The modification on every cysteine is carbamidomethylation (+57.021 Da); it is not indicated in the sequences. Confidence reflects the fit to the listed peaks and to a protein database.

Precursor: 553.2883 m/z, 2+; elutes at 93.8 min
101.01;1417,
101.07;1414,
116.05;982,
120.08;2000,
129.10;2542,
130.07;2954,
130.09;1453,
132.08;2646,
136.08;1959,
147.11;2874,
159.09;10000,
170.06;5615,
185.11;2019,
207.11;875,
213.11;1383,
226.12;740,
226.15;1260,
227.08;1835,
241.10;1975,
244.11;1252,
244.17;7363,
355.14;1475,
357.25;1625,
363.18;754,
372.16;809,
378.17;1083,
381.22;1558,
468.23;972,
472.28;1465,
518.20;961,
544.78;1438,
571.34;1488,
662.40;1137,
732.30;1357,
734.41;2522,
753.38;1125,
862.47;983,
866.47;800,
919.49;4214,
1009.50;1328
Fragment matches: 101.07 is imm Q, 129.10 is y(1)-H2O, 130.09 is y(1)-NH3, 136.08 is imm Y, 147.11 is y(1), 159.09 is imm W, 226.15 is y(2)-H2O, 244.11 is b(2), 244.17 is y(2), 355.14 is b(3)-NH3, 357.25 is y(3), 372.16 is b(3), 378.17 is int(YVD), 472.28 is y(4), 518.20 is b(4)-NH3, 544.78 is prec-NH3 2+, 571.34 is y(5), 732.30 is b(6)-NH3, 734.41 is y(6), 862.47 is y(7), 919.49 is y(8)
Putative peptide: WGQYVDLPK 99%
Modifications: none
Chemical formula: C53H76N12O14
Calculated mass: 1104.5604 Da
Intensity explained: 61%
Source protein: Isochorismatase domain-containing protein 1 (ISOC1, Q96CN7)
Residues: 77-85
Organism: Homo sapiens
Neutral mass: 1104.562 Da
Residues the ladder does not order: none

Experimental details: The sample under study is from Homo sapiens. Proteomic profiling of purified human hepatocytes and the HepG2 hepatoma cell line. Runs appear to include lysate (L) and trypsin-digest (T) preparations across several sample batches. Sample conditions: method: Q Exactive, LC-MS/MS. The peptide ions were fragmented by HCD.